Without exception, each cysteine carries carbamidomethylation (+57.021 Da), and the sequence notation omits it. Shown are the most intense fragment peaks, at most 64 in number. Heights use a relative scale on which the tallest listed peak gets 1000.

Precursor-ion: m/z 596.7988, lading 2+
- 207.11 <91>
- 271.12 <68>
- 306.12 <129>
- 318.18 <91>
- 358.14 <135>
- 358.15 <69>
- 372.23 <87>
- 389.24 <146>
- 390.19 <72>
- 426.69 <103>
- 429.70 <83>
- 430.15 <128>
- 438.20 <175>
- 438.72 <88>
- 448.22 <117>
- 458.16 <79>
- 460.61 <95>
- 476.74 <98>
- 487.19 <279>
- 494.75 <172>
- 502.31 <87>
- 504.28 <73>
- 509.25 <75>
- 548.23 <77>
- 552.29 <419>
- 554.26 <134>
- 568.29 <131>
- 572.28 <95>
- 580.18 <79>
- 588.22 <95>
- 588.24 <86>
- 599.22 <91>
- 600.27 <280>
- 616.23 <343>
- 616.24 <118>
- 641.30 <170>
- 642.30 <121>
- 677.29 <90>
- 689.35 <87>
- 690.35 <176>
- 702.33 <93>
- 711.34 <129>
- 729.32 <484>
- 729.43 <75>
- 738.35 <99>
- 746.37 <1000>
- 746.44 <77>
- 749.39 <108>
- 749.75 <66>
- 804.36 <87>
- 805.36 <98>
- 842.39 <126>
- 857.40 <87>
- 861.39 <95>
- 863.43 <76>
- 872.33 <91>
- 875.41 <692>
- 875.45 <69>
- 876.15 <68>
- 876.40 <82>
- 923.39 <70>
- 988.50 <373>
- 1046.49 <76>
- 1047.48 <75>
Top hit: GFIEGHYELK
Assignment confidence: very strong, 99%
Modified residues: none
Molecular formula: C56H81N13O16
Matched intensity: 45%
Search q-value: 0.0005
Precursor neutral mass: 1191.583 Da
Order not shown by the fragments: E8-L9
Fragment annotation:
- 207.11 <91> [?]
- 271.12 <68> [?]
- 306.12 <129> [?]
- 318.18 <91> [b3]
- 358.14 <135> [int GHY]
- 358.15 <69> [?]
- 372.23 <87> [?]
- 389.24 <146> [y3]
- 390.19 <72> [?]
- 426.69 <103> [?]
- 429.70 <83> [y7-NH3++]
- 430.15 <128> [?]
- 438.20 <175> [y7++]
- 438.72 <88> [?]
- 448.22 <117> [?]
- 458.16 <79> [?]
- 460.61 <95> [?]
- 476.74 <98> [?]
- 487.19 <279> [int EGHY]
- 494.75 <172> [y8++]
- 502.31 <87> [?]
- 504.28 <73> [?]
- 509.25 <75> [?]
- 548.23 <77> [?]
- 552.29 <419> [y4]
- 554.26 <134> [?]
- 568.29 <131> [y9++]
- 572.28 <95> [?]
- 580.18 <79> [?]
- 588.22 <95> [?]
- 588.24 <86> [?]
- 599.22 <91> [?]
- 600.27 <280> [?]
- 616.23 <343> [?]
- 616.24 <118> [?]
- 641.30 <170> [b6]
- 642.30 <121> [?]
- 677.29 <90> [?]
- 689.35 <87> [y5]
- 690.35 <176> [?]
- 702.33 <93> [?]
- 711.34 <129> [?]
- 729.32 <484> [?]
- 729.43 <75> [?]
- 738.35 <99> [?]
- 746.37 <1000> [y6]
- 746.44 <77> [?]
- 749.39 <108> [?]
- 749.75 <66> [?]
- 804.36 <87> [b7]
- 805.36 <98> [?]
- 842.39 <126> [?]
- 857.40 <87> [y7-H2O]
- 861.39 <95> [?]
- 863.43 <76> [?]
- 872.33 <91> [?]
- 875.41 <692> [y7]
- 875.45 <69> [?]
- 876.15 <68> [?]
- 876.40 <82> [?]
- 923.39 <70> [?]
- 988.50 <373> [y8]
- 1046.49 <76> [b9]
- 1047.48 <75> [?]

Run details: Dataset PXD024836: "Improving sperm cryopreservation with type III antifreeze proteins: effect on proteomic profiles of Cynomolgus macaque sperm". Recorded for this sample: organism: Macaca fascicularis; material: sperm. Proteins were cut into peptides with trypsin. The data come from timsTOF Pro.